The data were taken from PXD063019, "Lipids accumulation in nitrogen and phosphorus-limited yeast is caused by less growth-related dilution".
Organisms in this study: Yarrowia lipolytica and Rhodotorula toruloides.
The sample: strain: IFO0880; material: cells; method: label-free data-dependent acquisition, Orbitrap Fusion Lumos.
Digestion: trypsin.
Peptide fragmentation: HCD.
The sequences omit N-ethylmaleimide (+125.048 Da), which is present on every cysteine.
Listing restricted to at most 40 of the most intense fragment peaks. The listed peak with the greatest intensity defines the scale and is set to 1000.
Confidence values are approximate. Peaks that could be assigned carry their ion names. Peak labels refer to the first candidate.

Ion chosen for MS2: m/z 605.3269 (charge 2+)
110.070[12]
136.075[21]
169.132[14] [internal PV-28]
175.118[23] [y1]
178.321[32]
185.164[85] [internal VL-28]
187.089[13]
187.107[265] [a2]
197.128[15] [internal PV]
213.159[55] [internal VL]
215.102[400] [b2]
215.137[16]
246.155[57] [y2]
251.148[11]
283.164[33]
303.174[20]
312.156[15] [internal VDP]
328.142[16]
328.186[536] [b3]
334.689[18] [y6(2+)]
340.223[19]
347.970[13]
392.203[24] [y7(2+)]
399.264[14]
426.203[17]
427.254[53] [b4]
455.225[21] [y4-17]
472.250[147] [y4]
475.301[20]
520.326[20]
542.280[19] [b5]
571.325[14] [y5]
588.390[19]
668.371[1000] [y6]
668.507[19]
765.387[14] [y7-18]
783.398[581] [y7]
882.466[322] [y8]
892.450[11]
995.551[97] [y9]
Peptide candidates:
* DVLVDPVPEAR	99%
Share of listed intensity explained: 92%
Cleavages seen: 8 of 10
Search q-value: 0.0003